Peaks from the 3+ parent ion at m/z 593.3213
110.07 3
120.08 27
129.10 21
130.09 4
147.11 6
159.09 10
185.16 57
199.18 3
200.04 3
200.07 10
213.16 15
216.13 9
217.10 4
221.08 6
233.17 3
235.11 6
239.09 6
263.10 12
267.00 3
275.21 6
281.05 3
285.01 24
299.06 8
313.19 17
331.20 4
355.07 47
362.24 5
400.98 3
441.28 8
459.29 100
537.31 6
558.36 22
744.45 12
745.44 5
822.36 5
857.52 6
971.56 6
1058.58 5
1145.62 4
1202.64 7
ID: VIFDTGSSNLWVPSKK
Chance of being right: 0.99
Lower-ranked matches: none
Chemical formula: C82H128N20O24
Backbone bonds with an ion: 12 of 15
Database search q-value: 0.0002
Species: Apis mellifera
Order not fixed by the main ion series: V1-I2, F3-T5
What each peak is: 120.08 [imm F], 129.10 [y1-H2O], 130.09 [y1-NH3], 147.11 [y1], 159.09 [imm W], 185.16 [a2], 213.16 [b2], 216.13 [SK internal], 235.11 [FD-CO internal], 263.10 [FD internal], 275.21 [y2], 313.19 [PSK internal], 362.24 [y3], 441.28 [y4-H2O], 459.29 [y4], 558.36 [y5], 744.45 [y6], 857.52 [y7], 971.56 [y8], 1058.58 [y9], 1145.62 [y10], 1202.64 [y11]

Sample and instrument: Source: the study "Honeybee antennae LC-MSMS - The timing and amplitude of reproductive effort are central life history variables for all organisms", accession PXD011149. In terms of species, the sample is from Apis mellifera. Digestion was done with trypsin. These spectra were measured on Q Exactive.